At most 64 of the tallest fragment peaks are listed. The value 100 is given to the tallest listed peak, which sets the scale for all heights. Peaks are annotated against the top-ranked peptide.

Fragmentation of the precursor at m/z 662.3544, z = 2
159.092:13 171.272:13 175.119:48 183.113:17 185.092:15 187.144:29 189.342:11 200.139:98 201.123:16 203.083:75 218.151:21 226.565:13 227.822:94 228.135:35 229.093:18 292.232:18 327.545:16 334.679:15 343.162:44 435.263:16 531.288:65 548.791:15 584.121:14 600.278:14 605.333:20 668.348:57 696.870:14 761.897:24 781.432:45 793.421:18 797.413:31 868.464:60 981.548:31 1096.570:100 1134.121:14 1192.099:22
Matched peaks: 175.119 is y1 +R | 531.288 is y5 | 668.348 is y6 +H | 334.679 is y6 2+ | 781.432 is y7 +L | 868.464 is y8 +S | 981.548 is y9 +L | 1096.570 is y10 +D | 548.791 is y10 2+ | 605.333 is y11 2+ +I | 228.135 is b2 +NI | 343.162 is b3 +D | 793.421 is b7 | 200.139 is a2 | 183.113 is int(LS-H2O) | 201.123 is int(LS)
Possible peptides:
#1 NIDLSLHGAIDR, probability 99%
Calculated monoisotopic mass: 1322.6943 Da; Error: -0.0 ppm; Intensity explained: 58%; Bond coverage: 8 of 11

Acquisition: Protein digestion was performed with trypsin. Instrument of acquisition: Orbitrap Exploris 240.